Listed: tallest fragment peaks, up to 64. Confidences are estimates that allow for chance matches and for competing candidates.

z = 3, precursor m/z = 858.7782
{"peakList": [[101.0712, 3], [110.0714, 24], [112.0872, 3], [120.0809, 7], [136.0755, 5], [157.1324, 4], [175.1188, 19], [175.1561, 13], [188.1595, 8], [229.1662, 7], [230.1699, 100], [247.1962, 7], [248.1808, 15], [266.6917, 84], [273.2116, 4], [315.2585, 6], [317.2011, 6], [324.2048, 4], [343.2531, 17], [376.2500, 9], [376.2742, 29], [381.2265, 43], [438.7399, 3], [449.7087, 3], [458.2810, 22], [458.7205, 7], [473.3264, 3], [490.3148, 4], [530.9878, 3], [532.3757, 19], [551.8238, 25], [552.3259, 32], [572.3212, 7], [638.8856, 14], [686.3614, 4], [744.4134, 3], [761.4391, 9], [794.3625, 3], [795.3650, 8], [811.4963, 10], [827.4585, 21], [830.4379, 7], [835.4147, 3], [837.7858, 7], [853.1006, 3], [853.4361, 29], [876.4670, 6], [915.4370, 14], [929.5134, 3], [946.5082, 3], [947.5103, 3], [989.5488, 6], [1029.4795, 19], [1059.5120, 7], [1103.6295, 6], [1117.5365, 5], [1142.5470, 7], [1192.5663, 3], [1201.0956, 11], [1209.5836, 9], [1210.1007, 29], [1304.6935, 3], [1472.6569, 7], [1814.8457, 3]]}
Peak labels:
y1 +R: 175.1188
y2 +K[TMT6plex]: 532.3757
y2(2+): 266.6917
y3(2+) +D: 324.2048
y4 +N: 761.4391
y4(2+): 381.2265
y5 +D: 876.4670
y5(2+): 438.7399
y6 +L: 989.5488
y7(2+) +L: 551.8238
y9 +SD: 1304.6935
y12(2+) +NIQ: 830.4379
b1 +[TMT6plex]-L: 343.2531
b2 +D: 458.2810
b3 +N: 572.3212
b4 +N: 686.3614
b6 +ND: 915.4370
b7 +N: 1029.4795
b8 +I: 1142.5470
b11 +QSD: 1472.6569
y4-NH3: 744.4134
a1: 315.2585
p-NH3(3+): 853.1006
Q immonium: 101.0712
R-NH3 immonium: 112.0872
cleaved tag: 230.1699
y7(2+)+i: 552.3259
First choice: [TMT6plex]-LDNNNDNIQSDLLDNDK[TMT6plex]R
Conf.: 0.99
Modified residues: a TMT 6/10/11-plex tag on the N-terminus and a TMT 6/10/11-plex tag on K17
Share of listed intensity explained: 59%
Cleavages seen: 15 of 17
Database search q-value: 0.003
From protein: AARP1 protein (aarp1, Q94648)
Protein's organism: Plasmodium falciparum
Precursor neutral mass: 2573.313 Da

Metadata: The origin of the sample is Plasmodium falciparum. Schizont-stage infected erythrocytes purified, lysed; streptavidin pull-down of biotinylated proteins, on-bead trypsin digestion, TMT6plex labelling and pooling; nanoLC C18 (HSS T3), Q Exactive Plus, positive DDA. Proteolysis was carried out with trypsin.